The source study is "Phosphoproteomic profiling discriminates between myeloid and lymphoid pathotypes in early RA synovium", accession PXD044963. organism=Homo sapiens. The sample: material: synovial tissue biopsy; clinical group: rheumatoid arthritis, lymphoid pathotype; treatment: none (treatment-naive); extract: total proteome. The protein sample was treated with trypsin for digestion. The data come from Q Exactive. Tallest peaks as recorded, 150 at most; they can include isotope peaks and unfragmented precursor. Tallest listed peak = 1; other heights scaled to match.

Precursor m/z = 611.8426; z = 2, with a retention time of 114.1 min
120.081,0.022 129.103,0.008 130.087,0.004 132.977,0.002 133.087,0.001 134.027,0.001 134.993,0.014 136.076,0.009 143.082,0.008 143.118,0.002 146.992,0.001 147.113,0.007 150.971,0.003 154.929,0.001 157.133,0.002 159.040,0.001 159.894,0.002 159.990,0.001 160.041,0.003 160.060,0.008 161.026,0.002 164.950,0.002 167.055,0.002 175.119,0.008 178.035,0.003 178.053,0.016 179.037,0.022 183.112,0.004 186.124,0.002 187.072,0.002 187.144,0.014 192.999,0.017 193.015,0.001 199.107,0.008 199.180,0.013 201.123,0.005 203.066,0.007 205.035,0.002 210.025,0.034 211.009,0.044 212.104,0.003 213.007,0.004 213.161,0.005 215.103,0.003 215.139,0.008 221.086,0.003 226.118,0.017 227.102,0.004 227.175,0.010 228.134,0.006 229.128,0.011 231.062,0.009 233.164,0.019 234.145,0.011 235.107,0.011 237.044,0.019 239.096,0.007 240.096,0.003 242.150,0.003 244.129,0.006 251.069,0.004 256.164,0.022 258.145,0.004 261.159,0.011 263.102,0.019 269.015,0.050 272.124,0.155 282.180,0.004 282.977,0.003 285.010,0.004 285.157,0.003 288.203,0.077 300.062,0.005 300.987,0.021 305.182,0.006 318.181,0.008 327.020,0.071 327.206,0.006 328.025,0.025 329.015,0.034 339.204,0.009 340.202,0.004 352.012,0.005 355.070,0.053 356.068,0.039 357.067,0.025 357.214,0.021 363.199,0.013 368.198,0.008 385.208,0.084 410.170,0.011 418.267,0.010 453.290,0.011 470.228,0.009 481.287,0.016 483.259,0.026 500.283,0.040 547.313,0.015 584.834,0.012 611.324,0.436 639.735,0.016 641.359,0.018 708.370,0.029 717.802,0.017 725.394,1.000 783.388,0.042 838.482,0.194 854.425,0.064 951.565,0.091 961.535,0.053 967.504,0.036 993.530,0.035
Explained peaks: 175.119 -> y1 +R, 288.203 -> y2 +L, 500.283 -> y4 +PD, 725.394 -> y6 +PQ, 363.199 -> y6++, 838.482 -> y7 +L, 951.565 -> y8 +L, 159.040 -> b1 +(carb)-D, 272.124 -> b2 +L, 385.208 -> b3 +L, 483.259 -> y4-NH3, 708.370 -> y6-NH3, 244.129 -> a2, 357.214 -> a3, 199.180 -> internal LL-CO, 226.118 -> internal PQ, 227.175 -> internal LL, 339.204 -> internal LPQ
Putative peptide: (carb)-DLLLPQPDLR (prob. 85%) / something else (prob. 15%)
Theoretical neutral mass: 1221.6717 Da | Mass error: -0.9 ppm | Intensity explained: 52% | Bonds covered: 7 of 9 | Protein match: Leucine-rich alpha-2-glycoprotein (LRG1, P02750) | Protein's organism: Homo sapiens | Neutral mass: 1221.671 Da | Residues whose order the peaks leave open: P5-Q6, P7-D8